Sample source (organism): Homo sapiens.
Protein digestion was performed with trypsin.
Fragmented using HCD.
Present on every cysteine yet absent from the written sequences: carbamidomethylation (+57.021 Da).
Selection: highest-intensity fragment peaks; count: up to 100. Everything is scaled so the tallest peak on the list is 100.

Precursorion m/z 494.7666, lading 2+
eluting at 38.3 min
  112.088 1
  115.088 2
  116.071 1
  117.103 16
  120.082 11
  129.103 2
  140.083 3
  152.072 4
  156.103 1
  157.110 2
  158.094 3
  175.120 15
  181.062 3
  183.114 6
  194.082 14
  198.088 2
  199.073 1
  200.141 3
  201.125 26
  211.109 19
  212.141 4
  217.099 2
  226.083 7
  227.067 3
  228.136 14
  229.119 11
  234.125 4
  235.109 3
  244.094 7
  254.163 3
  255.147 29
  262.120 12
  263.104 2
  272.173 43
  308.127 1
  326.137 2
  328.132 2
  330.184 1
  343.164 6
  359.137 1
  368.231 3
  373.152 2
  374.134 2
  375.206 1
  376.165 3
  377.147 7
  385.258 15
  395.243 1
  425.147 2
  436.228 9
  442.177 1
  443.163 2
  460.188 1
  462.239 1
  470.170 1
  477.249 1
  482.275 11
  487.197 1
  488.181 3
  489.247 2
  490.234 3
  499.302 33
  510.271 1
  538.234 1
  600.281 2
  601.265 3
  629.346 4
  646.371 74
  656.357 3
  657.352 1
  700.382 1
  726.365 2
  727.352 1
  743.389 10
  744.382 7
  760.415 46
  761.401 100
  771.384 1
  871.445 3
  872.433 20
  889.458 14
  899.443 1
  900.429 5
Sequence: VQN(deam)FNLPR
Reliability: firm
Chemical formula: C44H69N13O13 | Calculated mass: 987.5138 Da | Mass error: +4.9 ppm | Explained intensity: 67% | Taxon: Homo sapiens | Precursor neutral mass: 987.519 Da | Order not fixed by the main ion series: none
Assigned peaks: y1 at 175.120, y2 at 272.173, y3 at 385.258, y4 at 499.302, y5 at 646.371, y6 at 761.401, y7 at 889.458, b2 at 228.136, b3 at 343.164, b4 at 490.234, y1-18 at 157.110, y1-17 at 158.094, y2-18 at 254.163, y2-17 at 255.147, y3-17 at 368.231, y4-17 at 482.275, y5-17 at 629.346, y7-17 at 872.433, b2-17 at 211.109, b3-17 at 326.137, a2 at 200.141, a4 at 462.239, internal-FN-28 at 234.125, internal-N(deam)F-28 at 235.109, internal-QN(deam) at 244.094, internal-FN at 262.120, internal-N(deam)F at 263.104, internal-FNL at 375.206, internal-N(deam)FN at 377.147, R-17 immonium at 112.088, F immonium at 120.082